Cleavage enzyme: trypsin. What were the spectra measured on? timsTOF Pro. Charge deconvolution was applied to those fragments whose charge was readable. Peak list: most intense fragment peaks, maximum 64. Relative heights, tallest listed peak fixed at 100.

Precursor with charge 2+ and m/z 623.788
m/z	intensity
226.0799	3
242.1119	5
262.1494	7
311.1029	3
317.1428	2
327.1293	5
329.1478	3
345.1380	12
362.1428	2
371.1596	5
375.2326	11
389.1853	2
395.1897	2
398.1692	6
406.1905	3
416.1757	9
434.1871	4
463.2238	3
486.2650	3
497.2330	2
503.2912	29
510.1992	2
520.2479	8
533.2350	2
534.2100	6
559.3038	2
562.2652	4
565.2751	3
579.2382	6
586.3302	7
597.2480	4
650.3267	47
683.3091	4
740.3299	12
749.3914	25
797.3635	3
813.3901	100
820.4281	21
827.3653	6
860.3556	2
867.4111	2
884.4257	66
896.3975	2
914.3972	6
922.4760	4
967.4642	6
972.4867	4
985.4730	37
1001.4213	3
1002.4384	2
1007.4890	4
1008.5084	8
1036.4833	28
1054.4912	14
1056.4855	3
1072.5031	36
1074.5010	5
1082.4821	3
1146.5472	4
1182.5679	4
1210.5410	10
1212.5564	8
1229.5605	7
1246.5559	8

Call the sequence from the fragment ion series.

With a charge of 2+, the precursor at m/z 623.788 amounts to 1245.561 Da as a neutral molecule.

Here is the y series, read from the C-terminus and starting from water plus a proton (19.018):
y2 262.1494: +243.1316 = a gap, perhaps D + K, or R + S
y3 375.2326: +113.0832 = L/I
y4 503.2912: +128.0586 = Q
y5 650.3267: +147.0355 = M(+15.99)
y6 813.3901: +163.0634 = Y
y7 884.4257: +71.0356 = A
y8 985.4730: +101.0473 = T
y9 1072.5031: +87.0301 = S
Difference between MH+ and the last y ion: 174.07 = a gap consistent with S + S

b series, N-terminal end first, starting from the mass of a proton (1.007):
b? 434.1871: +433.1798 = a stretch of undetermined residues
b? 597.2480: +163.0609 = Y

Sequence with mass gaps: <174.07>STAYM(+15.99)QL<243.1316>. Read L as L or I.

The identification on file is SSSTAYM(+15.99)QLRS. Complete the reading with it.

Gap 174.07 -> SS (174.064)
Gap 243.1316 -> RS (243.133)
The whole peptide comes to 1245.566 Da, against 1245.561 measured.

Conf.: 0.99
Peak identities:
262.1494: y2 +RS
375.2326: y3 +L
503.2912: y4 +Q
650.3267: y5 +M(+15.99)
813.3901: y6 +Y
884.4257: y7 +A
985.4730: y8 +T
1072.5031: y9 +S
434.1871: b5
597.2480: b6 +Y
486.2650: y4-NH3
586.3302: y5-CH4SO
749.3914: y6-CH4SO
820.4281: y7-CH4SO
967.4642: y8-H2O
1008.5084: y9-CH4SO
1054.4912: y9-H2O
345.1380: b4-H2O
416.1757: b5-H2O
579.2382: b6-H2O
562.2652: b10-H2O²⁺
406.1905: a5
311.1029: internal-YM(+15.99)
389.1853: internal-M(+15.99)QL
510.1992: internal-AYM(+15.99)Q